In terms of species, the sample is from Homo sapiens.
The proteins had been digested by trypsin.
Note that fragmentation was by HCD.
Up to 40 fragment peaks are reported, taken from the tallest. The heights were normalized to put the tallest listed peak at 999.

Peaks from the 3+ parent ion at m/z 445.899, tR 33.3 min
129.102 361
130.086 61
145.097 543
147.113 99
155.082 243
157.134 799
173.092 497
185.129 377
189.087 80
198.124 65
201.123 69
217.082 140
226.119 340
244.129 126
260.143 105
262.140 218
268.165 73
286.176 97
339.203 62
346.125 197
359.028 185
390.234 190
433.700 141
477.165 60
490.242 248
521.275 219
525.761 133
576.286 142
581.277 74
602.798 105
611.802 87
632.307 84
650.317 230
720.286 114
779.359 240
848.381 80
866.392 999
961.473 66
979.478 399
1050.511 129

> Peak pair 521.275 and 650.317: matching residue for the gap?
The spacing comes out at 129.042. That corresponds to glutamate (E), residue mass 129.043.

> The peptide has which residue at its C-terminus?
K = lysine.

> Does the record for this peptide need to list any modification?
Negative.

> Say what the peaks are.
147.11 y1 +K, 262.14 y2 +D, 390.23 y3 +K, 521.28 y4 +M, 650.32 y5 +E, 779.36 y6 +E, 866.39 y7 +S, 433.70 y7²⁺, 979.48 y8 +L, 490.24 y8²⁺, 1050.51 y9 +A, 525.76 y9²⁺, 576.29 y10²⁺ +T, 611.80 y11²⁺ +A, 185.13 b2 +LA, 286.18 b3 +T, 129.10 y1-H2O, 130.09 y1-NH3, 244.13 y2-H2O, 632.31 y5-H2O, 848.38 y7-H2O, 961.47 y8-H2O, 602.80 y11-H2O²⁺, 268.17 b3-H2O, 339.20 b4-H2O, 157.13 a2, 145.10 internal AT-CO, 155.08 internal AT-H2O, 173.09 internal AT, 189.09 internal SE-CO, 201.12 internal LS, 217.08 internal SE, 260.14 internal MK, 346.13 internal SEE, 477.17 internal SEEM

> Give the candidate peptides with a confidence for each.
LATALSEEMKDK (confidence 99%)

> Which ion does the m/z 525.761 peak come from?
The ion at m/z 525.761 is y9²⁺, corresponding to the last 9 residues (ALSEEMKDK), charge 2+.

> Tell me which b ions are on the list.
b2 and b3.